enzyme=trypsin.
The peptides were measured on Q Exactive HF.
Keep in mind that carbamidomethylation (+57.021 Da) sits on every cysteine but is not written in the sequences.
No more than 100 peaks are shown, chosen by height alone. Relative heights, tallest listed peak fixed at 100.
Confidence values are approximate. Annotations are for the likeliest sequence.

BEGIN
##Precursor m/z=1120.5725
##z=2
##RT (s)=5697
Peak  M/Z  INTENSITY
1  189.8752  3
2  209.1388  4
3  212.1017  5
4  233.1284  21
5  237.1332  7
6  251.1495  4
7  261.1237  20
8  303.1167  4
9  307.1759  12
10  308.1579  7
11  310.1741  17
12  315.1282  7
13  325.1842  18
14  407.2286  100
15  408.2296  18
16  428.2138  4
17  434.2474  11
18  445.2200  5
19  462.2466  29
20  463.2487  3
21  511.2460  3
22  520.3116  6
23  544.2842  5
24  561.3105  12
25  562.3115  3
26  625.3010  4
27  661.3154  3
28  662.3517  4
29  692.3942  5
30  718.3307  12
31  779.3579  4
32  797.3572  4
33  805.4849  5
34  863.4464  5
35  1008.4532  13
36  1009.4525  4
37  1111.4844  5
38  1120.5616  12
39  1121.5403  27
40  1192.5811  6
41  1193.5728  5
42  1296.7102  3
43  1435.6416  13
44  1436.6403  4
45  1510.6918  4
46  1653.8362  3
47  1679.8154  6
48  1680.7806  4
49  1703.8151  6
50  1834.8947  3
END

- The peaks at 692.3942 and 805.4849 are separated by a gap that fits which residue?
  The separation is 113.0907, consistent with leucine or isoleucine (L/I) at residue mass 113.0841.

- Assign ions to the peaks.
  209.1388: int(HV-CO)
212.1017: b2
233.1284: int(PY-CO)
237.1332: int(HV)
251.1495: int(IH)
261.1237: int(PY)
307.1759: b3-H2O
308.1579: b3-NH3
310.1741: y2
315.1282: int(AGAD)
325.1842: b3
407.2286: y3
408.2296: y3 M+1
434.2474: a4
445.2200: b4-NH3
462.2466: b4
463.2487: b4 M+1
520.3116: y4
544.2842: b5-NH3
561.3105: b5
562.3115: b5 M+1
625.3010: b12²⁺
662.3517: b6
692.3942: y6
718.3307: b14²⁺
805.4849: y7
1008.4532: b9
1009.4525: b9 M+1
1120.5616: precursor²⁺
1192.5811: b11
1193.5728: b11 M+1
1435.6416: b14
1436.6403: b14 M+1
1679.8154: y16
1703.8151: b17-NH3

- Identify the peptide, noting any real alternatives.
  NPIHVTDCALAGADIATIPYK
Est. probability: 0.99

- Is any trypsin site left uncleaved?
  Missed cleavages: none.

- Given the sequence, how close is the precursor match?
  The theoretical m/z is 1120.5726, which gives an error of -0.1 ppm.